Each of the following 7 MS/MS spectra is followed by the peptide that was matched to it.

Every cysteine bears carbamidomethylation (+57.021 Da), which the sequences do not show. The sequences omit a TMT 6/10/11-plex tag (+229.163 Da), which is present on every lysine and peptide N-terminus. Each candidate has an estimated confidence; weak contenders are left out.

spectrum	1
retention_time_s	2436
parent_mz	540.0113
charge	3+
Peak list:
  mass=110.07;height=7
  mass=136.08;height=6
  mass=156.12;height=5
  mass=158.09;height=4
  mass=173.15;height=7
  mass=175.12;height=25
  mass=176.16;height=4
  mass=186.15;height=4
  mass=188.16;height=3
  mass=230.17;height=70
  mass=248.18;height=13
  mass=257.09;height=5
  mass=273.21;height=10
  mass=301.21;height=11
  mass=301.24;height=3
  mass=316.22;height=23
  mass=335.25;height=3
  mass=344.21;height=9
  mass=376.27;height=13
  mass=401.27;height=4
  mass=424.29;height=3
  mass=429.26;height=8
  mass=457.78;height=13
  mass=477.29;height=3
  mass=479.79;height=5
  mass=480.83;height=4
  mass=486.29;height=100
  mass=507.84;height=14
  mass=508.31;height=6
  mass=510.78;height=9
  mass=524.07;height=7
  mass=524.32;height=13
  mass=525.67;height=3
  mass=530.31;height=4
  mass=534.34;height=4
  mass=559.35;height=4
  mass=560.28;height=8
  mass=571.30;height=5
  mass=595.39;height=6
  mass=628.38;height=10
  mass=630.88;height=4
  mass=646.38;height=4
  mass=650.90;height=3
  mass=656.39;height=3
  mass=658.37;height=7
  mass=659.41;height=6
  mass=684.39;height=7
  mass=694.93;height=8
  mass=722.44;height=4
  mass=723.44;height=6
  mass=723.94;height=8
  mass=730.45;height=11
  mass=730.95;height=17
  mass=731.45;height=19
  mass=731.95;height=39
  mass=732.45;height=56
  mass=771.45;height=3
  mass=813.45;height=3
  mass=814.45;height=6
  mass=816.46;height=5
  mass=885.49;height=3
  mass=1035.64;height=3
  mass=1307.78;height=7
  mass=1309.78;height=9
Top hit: AQTQLNKK
Assignment confidence: 90%
Calculated monoisotopic mass: 1617.0182 Da
Annotation: whole tag (230.17); a1 (273.21); b1 (301.21); y1 (376.27); a2 (401.27); y3^2 (424.29); b2 (429.26); y4^2 (480.83); b3 (530.31); prec-NH3^3 (534.34); y6^2 (595.39); y7-NH3^2 (650.90); b4 (658.37); y7^2 (659.41); b5 (771.45); b6 (885.49)

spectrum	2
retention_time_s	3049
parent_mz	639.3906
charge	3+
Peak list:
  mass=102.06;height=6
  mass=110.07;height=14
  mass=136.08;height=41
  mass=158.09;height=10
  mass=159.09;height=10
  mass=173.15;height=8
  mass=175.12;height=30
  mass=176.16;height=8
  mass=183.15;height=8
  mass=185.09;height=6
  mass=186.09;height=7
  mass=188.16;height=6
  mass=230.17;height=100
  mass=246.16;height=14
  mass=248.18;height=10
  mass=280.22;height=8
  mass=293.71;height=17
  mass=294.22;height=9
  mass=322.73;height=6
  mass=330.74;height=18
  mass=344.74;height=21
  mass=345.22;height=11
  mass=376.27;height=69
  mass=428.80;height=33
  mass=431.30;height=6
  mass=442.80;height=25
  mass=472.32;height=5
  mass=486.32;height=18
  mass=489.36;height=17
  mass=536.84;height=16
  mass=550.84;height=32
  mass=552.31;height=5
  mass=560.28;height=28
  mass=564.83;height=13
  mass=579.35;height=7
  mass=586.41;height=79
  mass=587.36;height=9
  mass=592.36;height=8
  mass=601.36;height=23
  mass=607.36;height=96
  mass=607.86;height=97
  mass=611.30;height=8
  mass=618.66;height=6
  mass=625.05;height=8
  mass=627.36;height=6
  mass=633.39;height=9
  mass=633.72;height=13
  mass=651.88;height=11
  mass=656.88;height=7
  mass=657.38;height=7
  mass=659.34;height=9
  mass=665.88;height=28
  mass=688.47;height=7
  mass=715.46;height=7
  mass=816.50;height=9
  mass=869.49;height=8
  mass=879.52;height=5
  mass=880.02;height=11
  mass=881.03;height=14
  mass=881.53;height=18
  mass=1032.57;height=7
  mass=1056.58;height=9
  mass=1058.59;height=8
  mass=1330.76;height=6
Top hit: KTPVSETEPLK
Assignment confidence: 99%
Calculated monoisotopic mass: 1915.1599 Da
Annotation: imm E (102.06); whole tag (230.17); y3^2 (293.71); b1^2 (294.22); b2^2 (344.74); y1 (376.27); b4^2 (442.80); b5^2 (486.32); y2 (489.36); b6^2 (550.84); y3 (586.41); b7-H2O^2 (592.36); b7^2 (601.36); prec-H2O^3 (633.39); prec-NH3^3 (633.72); b8-H2O^2 (656.88); b8-H2O^2 isotope (657.38); b8^2 (665.88); b2 (688.47); y4 (715.46); y5 (816.50); y7 (1032.57); b8 (1330.76)

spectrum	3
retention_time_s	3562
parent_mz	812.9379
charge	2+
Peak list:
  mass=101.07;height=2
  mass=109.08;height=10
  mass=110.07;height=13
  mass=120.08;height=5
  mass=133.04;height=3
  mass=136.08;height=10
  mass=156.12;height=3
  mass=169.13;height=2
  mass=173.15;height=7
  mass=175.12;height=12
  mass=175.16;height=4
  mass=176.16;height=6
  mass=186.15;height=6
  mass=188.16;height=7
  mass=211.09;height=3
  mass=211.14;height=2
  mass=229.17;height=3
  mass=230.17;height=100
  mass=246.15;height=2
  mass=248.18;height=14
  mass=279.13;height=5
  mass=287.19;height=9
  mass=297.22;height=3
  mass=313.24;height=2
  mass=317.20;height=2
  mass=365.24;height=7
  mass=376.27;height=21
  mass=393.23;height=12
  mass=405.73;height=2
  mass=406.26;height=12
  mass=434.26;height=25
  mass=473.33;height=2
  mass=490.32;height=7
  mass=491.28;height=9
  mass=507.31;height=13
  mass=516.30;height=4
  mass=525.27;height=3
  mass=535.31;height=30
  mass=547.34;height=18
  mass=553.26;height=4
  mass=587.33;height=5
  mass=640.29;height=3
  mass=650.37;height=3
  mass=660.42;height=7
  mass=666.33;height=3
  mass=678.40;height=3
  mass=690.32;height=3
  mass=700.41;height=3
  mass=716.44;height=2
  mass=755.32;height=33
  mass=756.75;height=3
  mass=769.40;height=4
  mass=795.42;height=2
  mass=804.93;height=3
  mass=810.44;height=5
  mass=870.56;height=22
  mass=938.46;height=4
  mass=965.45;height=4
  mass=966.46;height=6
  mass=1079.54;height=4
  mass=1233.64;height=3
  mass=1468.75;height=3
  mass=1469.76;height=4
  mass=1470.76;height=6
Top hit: YCSDPLIGNK
Assignment confidence: 99%
Calculated monoisotopic mass: 1623.8696 Da
Annotation: imm C(cam) (133.04); imm Y (136.08); whole tag (230.17); a1 (365.24); y1 (376.27); b1 (393.23); y2 (490.32); a2 (525.27); y3 (547.34); b2 (553.26); b3 (640.29); y4 (660.42); b4 (755.32); y6 (870.56); b6 (965.45)

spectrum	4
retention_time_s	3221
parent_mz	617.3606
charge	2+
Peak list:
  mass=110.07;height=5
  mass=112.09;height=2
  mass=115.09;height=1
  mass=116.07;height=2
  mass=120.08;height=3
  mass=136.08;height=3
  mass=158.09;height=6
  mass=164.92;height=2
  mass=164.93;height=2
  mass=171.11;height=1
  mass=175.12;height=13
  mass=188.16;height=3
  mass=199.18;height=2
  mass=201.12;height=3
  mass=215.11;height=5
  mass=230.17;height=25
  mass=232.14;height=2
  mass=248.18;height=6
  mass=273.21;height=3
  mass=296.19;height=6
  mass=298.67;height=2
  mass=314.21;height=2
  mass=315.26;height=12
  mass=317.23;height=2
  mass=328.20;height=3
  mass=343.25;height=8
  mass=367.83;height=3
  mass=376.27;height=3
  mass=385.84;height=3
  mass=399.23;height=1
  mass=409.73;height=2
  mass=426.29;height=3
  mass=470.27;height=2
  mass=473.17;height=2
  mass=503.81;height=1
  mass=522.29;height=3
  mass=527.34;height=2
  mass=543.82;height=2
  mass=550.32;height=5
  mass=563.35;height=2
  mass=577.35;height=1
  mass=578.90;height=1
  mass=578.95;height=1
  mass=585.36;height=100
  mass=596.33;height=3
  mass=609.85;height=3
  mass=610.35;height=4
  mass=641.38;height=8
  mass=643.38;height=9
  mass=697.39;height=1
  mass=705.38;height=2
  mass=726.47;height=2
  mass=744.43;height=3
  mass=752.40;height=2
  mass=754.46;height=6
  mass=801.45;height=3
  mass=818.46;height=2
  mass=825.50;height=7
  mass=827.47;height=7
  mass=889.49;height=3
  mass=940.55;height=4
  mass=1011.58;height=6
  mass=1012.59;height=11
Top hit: LM[Oxidation]TNLALGR
Assignment confidence: 99%
Calculated monoisotopic mass: 1232.7114 Da
Annotation: imm R-NH3 (112.09); y1-NH3 (158.09); y1 (175.12); y2-NH3 (215.11); whole tag (230.17); y2 (232.14); a1 (315.26); y3-NH3 (328.20); b1 (343.25); y4-NH3 (399.23); b2-CH4SO (426.29); b3-CH4SO (527.34); prec-CH4SO^2 (585.36); b4-CH4SO (641.38); y6 (643.38); b4 (705.38); y7 (744.43); b5-CH4SO (754.46); b5 (818.46); b6-CH4SO (825.50); y8-CH4SO (827.47); b6 (889.49)

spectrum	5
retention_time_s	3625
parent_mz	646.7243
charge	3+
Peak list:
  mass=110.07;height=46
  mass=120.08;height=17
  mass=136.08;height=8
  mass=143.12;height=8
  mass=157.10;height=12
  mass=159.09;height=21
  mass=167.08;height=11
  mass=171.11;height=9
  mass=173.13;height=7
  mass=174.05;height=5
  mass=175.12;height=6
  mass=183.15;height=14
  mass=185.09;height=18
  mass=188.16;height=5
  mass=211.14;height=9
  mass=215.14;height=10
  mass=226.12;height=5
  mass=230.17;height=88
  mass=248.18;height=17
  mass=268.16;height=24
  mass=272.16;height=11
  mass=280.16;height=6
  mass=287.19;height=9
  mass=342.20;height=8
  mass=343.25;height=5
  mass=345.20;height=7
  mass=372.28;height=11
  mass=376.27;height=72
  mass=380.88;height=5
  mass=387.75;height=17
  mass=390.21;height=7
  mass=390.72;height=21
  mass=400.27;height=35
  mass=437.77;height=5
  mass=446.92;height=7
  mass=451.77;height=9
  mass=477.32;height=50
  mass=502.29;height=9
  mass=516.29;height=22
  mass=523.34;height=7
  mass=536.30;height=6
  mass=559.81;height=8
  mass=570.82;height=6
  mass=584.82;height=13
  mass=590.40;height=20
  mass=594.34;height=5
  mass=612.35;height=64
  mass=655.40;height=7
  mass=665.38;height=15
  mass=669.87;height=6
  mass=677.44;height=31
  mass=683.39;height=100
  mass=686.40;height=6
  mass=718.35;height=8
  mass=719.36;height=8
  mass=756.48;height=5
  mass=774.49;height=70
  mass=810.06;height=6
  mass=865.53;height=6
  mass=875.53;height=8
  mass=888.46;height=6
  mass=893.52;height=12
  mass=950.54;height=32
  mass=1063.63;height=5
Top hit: GLPDAPLGLTPSLTK
Assignment confidence: 99%
Calculated monoisotopic mass: 1937.1603 Da
Annotation: int(LG-CO) (143.12); int(PS-CO) (157.10); int(PS-H2O) (167.08); int(LG) (171.11); int(LP-CO) (183.15); int(PS) (185.09); int(LP) (211.14); int(LT) (215.14); whole tag (230.17); int(PLG) (268.16); int(GLT) (272.16); b1 (287.19); a2 (372.28); y1 (376.27); y5^2 (387.75); b2 (400.27); y2 (477.32); y3 (590.40); b4-H2O (594.34); b4 (612.35); y11-NH3^2 (655.40); b5-H2O (665.38); y4 (677.44); b5 (683.39); y5-H2O (756.48); y5 (774.49); a7 (865.53); y6 (875.53); b7 (893.52); b8 (950.54); b9 (1063.63)

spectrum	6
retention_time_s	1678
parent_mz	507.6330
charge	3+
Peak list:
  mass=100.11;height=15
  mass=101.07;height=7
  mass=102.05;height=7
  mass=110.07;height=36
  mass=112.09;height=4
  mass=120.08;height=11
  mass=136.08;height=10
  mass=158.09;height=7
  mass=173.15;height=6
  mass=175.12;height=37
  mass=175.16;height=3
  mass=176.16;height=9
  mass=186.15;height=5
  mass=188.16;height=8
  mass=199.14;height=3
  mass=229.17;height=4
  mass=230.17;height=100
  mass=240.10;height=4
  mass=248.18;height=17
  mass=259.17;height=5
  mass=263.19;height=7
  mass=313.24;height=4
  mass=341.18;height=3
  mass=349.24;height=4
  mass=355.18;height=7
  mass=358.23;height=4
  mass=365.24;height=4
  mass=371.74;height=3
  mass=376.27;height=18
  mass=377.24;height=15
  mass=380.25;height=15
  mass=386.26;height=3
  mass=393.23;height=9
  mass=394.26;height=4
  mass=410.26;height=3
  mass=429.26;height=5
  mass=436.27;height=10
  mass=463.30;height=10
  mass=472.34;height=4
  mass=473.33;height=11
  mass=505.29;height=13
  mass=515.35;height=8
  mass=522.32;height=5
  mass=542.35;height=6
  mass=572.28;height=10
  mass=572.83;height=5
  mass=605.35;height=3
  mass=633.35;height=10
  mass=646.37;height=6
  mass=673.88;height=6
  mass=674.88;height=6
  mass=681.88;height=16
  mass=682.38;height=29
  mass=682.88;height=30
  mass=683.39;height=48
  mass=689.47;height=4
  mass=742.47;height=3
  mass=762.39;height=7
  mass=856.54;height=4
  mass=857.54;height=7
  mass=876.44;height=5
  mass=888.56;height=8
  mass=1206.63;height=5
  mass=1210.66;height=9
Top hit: FQQENLKR
Assignment confidence: 99%
Calculated monoisotopic mass: 1519.8877 Da
Annotation: imm Q (101.07); imm E (102.05); imm R-NH3 (112.09); imm F (120.08); y1-NH3 (158.09); y1 (175.12); whole tag (230.17); a1 (349.24); y4-NH3^2 (371.74); b1 (377.24); y4^2 (380.25); b2 (505.29); y2-NH3 (515.35); y7^2 (572.83); a3 (605.35); b3 (633.35); y4-NH3 (742.47); b4 (762.39); b5 (876.44)

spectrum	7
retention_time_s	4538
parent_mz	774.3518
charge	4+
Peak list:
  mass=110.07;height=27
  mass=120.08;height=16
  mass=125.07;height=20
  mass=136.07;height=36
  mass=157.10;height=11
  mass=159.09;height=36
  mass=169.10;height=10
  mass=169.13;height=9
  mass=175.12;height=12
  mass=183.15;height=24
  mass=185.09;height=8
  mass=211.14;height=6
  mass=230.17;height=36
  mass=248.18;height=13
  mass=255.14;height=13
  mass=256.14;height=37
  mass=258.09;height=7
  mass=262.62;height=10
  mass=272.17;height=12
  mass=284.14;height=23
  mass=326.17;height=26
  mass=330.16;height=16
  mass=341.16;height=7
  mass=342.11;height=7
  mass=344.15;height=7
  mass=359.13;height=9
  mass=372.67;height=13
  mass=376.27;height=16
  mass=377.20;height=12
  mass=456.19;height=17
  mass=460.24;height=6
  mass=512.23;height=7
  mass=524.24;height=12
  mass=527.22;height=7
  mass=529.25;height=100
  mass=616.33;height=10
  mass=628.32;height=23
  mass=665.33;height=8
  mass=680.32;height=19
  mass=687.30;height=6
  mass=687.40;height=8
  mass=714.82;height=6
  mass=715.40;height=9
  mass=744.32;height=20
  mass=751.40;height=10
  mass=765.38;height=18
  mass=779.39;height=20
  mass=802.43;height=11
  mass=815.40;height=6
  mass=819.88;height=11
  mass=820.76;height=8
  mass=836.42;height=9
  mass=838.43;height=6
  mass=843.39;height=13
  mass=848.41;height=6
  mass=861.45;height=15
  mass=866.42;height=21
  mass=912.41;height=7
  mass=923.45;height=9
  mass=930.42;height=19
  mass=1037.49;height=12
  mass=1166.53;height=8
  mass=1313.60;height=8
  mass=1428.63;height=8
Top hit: M[Oxidation]M[Oxidation]YGVSPWGDAPIDFENSAHVPCPR
Assignment confidence: 99%
Calculated monoisotopic mass: 3093.3986 Da
Annotation: imm H (110.07); imm F (120.08); imm Y (136.07); int(GV) (157.10); imm W (159.09); int(AP) (169.10); y1 (175.12); int(PI-CO) (183.15); int(SP) (185.09); int(PI) (211.14); whole tag (230.17); y2-NH3 (255.14); int(PW-CO) (256.14); int(PC) (258.09); y2 (272.17); int(PW) (284.14); int(PID) (326.17); int(PWG) (341.16); int(WGD) (359.13); b1 (377.20); int(PWGD) (456.19); b2-CH4SO (460.24); y4-NH3 (512.23); b2 (524.24); int(PWGDA) (527.22); y4 (529.25); y5 (628.32); b4-CH4SO (680.32); b3 (687.30); y12^2 (714.82); b4 (744.32); y6 (765.38); b5-CH4SO (779.39); a5 (815.40); y14^2 (819.88); y7 (836.42); b5 (843.39); b6-CH4SO (866.42); b6-H2O (912.41); y8 (923.45); b6 (930.42); y9 (1037.49); y10 (1166.53); y11 (1313.60); y12 (1428.63)

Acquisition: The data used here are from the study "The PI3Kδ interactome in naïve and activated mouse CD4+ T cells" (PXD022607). Taxon: Mus musculus. Recorded for this sample: material: CD4+ T cell blasts; extract: streptavidin affinity purification; mixed: p110δ-AviTag vs control pull-down, unstimulated vs TCR-stimulated. Protein cleavage by trypsin. Instrument used: Q Exactive Plus. Fragmentation used: HCD.